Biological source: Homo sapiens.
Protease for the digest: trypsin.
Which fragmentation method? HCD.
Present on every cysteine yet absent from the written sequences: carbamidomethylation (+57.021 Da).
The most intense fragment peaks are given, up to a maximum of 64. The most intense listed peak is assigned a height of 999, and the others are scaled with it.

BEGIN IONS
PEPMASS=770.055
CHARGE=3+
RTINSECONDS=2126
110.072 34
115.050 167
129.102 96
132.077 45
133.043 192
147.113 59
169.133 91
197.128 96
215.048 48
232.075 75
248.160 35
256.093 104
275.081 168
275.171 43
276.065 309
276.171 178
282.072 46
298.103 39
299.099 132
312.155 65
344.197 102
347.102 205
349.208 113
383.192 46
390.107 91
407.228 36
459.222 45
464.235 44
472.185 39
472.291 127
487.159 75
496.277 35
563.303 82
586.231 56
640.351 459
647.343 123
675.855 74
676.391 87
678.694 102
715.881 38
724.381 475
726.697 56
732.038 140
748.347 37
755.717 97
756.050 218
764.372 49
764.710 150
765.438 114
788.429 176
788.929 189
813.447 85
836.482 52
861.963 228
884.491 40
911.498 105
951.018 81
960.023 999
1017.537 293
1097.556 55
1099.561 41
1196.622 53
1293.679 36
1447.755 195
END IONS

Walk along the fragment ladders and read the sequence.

The neutral mass calculated from the precursor m/z 770.055 and charge 3+ is 2307.143 Da.

y ladder as read from the C-terminus, with water plus a proton (19.018) as the base:
y1 147.113: +128.095 = K
y2 248.160: +101.047 = T
y3 349.208: +101.048 = T
y4 464.235: +115.027 = D
y5 563.303: +99.068 = V
y6 676.391: +113.088 = L/I
y7 813.447: +137.056 = H
y8 884.491: +71.044 = A
y? 1196.622: +312.131 = a gap, not read here
y? 1293.679: +97.057 = P
y? 1447.755: +154.076 = a gap (could be G + P, in either order)
Gap from the last y ion to MH+: 860.40 = a gap, not read here

b series, N-terminal end first, starting from the mass of a proton (1.007):
b? 115.050: +114.043 = a gap consistent with N, or G + G
b? 275.081: +160.031 = C(+57.02)
b? 390.107: +115.026 = D
b? 487.159: +97.052 = P
b? 586.231: +99.072 = V

b 586.231 plus y 1447.755 differs from the neutral mass plus two protons by 275.17 = a gap (could be F + K, in either order)

From these steps alone: [114.043]CDPV[275.17][154.076]P[312.131]AHLVDTTK. I and L are not distinguished.

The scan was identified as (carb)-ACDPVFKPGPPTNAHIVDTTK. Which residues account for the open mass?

The gap of 114.043 is (carb)-A, calculated 114.043.
The gap of 275.17 is FK, calculated 275.163.
The gap of 154.076 is PG, calculated 154.074.
The gap of 312.131 is PTN, calculated 312.143.
Whole peptide: calculated 2307.132 Da, measured 2307.143.

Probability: 99%
Interpreted peaks: 960.023 [y18^2+] | 724.381 [y14^2+] | 640.351 [y18^3+] | 276.065 [internal CD] | 1017.537 [y19^2+] | 861.963 [y16^2+] | 1447.755 [y14] | 133.043 [immonium C(cam)] | 788.929 [y15^2+ M+1] | 276.171 [internal FK] | 788.429 [y15^2+] | 275.081 [b2] | 115.050 [b1] | 732.038 [y20^3+] | 472.291 [internal PVFK] | 647.343 [y12^2+] | 349.208 [y3] | 911.498 [y17^2+] | 344.197 [internal PVF] | 678.694 [y19^3+] | 129.102 [y1-H2O] | 197.128 [internal PV] | 169.133 [internal PV-CO] | 390.107 [b3] | 676.391 [y6] | 813.447 [y7] | 563.303 [y5] | 951.018 [y18-H2O^2+] | 487.159 [b4] | 675.855 [y13^2+] | 312.155 [internal DPV] | 147.113 [y1] | 586.231 [b5] | 1097.556 [y20^2+] | 1196.622 [y11] | 764.372 [parent-NH3^3+] | 459.222 [internal DPVF] | 464.235 [y4] | 884.491 [y8] | 472.185 [internal CDPV] | 748.347 [b14^2+] | 407.228 [y7^2+] | 1293.679 [y12] | 248.160 [y2] | 110.072 [immonium H]